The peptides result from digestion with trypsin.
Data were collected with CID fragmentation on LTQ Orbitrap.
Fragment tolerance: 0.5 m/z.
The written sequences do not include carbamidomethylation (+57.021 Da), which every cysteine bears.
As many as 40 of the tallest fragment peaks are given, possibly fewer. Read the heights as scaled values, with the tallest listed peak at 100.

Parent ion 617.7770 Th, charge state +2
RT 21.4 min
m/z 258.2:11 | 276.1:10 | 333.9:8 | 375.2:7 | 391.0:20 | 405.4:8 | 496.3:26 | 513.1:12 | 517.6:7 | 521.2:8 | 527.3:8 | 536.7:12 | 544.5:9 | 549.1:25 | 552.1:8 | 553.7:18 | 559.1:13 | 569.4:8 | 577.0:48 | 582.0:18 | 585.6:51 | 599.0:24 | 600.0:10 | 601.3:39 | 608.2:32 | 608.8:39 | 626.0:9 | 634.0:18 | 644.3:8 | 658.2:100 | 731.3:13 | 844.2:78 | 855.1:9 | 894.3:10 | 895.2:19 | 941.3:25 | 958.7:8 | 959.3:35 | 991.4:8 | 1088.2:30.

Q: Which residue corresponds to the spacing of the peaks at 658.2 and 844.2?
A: Observed 186.0, residue mass 186.1, matched to tryptophan (W).

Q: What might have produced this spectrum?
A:
1. AGDM(ox)WGPEVEK (99%)

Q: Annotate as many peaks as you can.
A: 276.1 is y2; 375.2 is y3; 601.3 is y5; 658.2 is y6; 844.2 is y7; 991.4 is y8; 496.3 is y8²⁺; 553.7 is y9²⁺; 582.0 is y10²⁺; 391.0 is b4; 577.0 is b5; 634.0 is b6; 731.3 is b7; 959.3 is b9; 1088.2 is b10; 559.1 is b5-H2O; 941.3 is b9-H2O; 608.8 is prec-H2O²⁺

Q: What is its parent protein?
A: PTS system galactitol-specific IIC component (C8U37_11097, A0A2T5IK41), residues 163 to 173; number of other genes with the same peptide: 1.

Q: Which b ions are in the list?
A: b4, b5, b6, b7, b9 and b10.